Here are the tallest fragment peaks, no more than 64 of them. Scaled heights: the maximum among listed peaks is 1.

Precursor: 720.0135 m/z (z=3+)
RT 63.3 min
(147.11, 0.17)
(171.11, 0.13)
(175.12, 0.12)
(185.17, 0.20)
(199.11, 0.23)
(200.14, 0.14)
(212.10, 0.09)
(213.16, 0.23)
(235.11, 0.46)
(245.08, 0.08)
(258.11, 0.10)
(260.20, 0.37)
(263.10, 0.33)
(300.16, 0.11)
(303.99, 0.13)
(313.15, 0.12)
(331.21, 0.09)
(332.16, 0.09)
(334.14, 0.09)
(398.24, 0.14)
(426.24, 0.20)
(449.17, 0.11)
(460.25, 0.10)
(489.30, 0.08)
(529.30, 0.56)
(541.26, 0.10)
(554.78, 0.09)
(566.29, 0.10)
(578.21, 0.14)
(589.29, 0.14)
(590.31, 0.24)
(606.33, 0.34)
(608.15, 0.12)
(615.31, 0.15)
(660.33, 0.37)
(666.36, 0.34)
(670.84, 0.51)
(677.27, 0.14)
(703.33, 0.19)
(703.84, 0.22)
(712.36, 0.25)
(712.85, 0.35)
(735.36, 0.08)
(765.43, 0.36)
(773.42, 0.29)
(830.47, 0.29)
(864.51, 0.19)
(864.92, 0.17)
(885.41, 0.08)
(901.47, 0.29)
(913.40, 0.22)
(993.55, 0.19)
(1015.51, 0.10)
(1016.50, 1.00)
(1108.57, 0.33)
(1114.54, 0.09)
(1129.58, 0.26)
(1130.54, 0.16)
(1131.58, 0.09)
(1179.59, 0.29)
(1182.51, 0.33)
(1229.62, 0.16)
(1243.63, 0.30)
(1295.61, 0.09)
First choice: unassigned
Precursor neutral mass: 2157.019 Da

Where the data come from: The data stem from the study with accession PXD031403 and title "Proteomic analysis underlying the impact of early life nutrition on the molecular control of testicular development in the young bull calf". The sample material stems from Bos taurus. Sample details: material: testes parenchyma. Cleavage enzyme: trypsin. The peptide ions were fragmented by HCD; the mass spectrometer was Q Exactive.